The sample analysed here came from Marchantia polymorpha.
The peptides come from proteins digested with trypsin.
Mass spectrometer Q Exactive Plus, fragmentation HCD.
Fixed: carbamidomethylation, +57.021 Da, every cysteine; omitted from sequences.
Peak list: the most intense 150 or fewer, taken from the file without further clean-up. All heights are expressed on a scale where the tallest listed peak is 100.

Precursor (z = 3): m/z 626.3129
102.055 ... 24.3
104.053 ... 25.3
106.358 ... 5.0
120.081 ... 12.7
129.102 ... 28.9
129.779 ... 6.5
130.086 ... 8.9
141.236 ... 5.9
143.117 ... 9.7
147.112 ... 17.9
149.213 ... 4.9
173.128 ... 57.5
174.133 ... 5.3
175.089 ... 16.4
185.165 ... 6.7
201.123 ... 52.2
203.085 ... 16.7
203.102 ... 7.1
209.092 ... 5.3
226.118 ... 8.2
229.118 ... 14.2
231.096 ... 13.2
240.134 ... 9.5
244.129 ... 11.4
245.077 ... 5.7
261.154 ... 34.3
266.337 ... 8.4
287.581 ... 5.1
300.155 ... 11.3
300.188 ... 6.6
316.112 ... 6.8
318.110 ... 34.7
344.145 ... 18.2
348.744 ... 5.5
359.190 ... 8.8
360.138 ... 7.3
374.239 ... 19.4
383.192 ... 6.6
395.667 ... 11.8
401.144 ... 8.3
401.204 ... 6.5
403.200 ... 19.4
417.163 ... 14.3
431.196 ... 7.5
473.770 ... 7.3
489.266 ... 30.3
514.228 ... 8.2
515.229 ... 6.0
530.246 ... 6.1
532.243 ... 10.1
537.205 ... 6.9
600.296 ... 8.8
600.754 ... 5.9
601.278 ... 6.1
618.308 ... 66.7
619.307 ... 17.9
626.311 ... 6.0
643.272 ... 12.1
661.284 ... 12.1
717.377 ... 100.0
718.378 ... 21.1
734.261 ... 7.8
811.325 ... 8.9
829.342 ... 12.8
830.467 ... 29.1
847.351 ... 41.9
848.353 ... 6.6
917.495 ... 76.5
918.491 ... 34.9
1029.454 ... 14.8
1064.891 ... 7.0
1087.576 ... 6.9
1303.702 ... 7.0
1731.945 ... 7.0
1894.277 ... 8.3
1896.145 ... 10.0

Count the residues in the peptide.
It contains 17 residues.

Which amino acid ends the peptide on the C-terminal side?
Residue: lysine (K).

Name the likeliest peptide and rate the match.
MADITEEGISLVEDLNK
ID confidence: 99%

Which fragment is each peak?
102.055 immonium E | 104.053 immonium M | 129.102 y1-18 | 130.086 y1-17 | 147.112 y1 | 173.128 internal IS-28 | 174.133 internal IS-28 M+1 | 175.089 a2 | 201.123 internal IS | 203.085 b2 | 203.102 internal TE-28 | 229.118 internal DI | 231.096 internal TE | 244.129 y2-17 | 245.077 internal ED | 261.154 y2 | 300.155 internal ADI | 316.112 internal EEG | 318.110 b3 | 344.145 internal VED | 359.190 y6^2 | 360.138 internal TEE | 374.239 y3 | 401.204 internal ADIT | 403.200 a4 | 417.163 internal TEEG | 431.196 b4 | 489.266 y4 | 514.228 b5-18 | 532.243 b5 | 600.296 y5-18 | 601.278 y5-17 | 618.308 y5 | 619.307 y5 M+1 | 626.311 parent^3 | 643.272 b6-18 | 661.284 b6 | 717.377 y6 | 718.378 y6 M+1 | 829.342 b8-18 | 830.467 y7 | 847.351 b8 | 848.353 b8 M+1 | 917.495 y8 | 918.491 y8 M+1 | 1029.454 b10-18

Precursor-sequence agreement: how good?
A theoretical m/z of 626.3118 puts the error at +1.8 ppm.

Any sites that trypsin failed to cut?
There are none.

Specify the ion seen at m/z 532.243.
At m/z 532.243 the ion is b5, which denotes the first 5 residues (MADIT), charge 1+.

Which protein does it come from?
SM/Sec1-family protein (AXG93_4831s1540, A0A176WAF1), residues 59 to 75 (not unique: other genes encoding it, 1).